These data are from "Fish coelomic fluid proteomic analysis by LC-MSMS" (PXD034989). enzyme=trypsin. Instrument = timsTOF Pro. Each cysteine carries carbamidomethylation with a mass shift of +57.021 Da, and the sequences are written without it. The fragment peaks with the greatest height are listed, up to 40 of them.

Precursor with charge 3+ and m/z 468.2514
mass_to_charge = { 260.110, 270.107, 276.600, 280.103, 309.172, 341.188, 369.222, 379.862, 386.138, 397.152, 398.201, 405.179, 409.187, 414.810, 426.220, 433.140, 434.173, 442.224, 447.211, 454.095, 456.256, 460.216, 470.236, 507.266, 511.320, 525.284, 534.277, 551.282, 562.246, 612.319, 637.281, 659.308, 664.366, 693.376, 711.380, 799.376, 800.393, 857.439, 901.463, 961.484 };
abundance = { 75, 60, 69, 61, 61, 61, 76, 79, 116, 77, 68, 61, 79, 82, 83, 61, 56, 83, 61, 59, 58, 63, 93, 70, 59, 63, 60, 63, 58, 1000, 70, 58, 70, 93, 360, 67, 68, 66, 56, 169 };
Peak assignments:
* 426.220 = y3+
* 525.284 = y4+
* 612.319 = y5+
* 711.380 = y6+
* 961.484 = y8+
* 693.376 = y6-H2O+
Top hit: LKAESYVSVNHR
P(correct): 0.90
Runners-up: none found
Molecular formula: C61H99N19O19
Monoisotopic mass: 1401.7365 Da
Precursor mass error: -2.9 ppm
Intensity explained: 43%
Residues the ladder does not order: L1-E4, S5-Y6, N10-R12